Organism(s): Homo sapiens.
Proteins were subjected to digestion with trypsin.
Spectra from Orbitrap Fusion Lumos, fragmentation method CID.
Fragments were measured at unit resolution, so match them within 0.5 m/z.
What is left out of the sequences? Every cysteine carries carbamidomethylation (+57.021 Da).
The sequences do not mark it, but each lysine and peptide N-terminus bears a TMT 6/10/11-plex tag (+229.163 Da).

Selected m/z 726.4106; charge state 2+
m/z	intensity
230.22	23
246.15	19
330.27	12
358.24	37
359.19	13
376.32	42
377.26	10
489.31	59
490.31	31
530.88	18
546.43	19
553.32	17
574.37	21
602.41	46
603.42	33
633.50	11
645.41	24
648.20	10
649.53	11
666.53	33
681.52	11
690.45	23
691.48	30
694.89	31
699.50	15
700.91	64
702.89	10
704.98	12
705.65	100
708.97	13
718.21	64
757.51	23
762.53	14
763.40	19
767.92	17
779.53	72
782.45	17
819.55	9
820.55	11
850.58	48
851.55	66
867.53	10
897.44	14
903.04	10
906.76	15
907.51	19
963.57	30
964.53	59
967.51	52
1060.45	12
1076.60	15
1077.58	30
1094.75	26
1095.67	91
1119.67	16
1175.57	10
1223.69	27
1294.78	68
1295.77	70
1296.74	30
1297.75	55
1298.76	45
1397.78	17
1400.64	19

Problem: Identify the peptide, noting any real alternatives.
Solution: QMICGSGLK 99%

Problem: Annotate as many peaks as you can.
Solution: 330.27 a(1), 358.24 b(1), 359.19 b(1) isotope, 376.32 y(1), 377.26 y(1) isotope, 489.31 b(2) or y(2), 546.43 y(3), 574.37 a(3), 602.41 b(3), 633.50 y(4), 690.45 y(5), 762.53 b(4), 819.55 b(5), 850.58 y(6), 963.57 y(7), 1076.60 b(8), 1077.58 y(8)-NH3, 1094.75 y(8)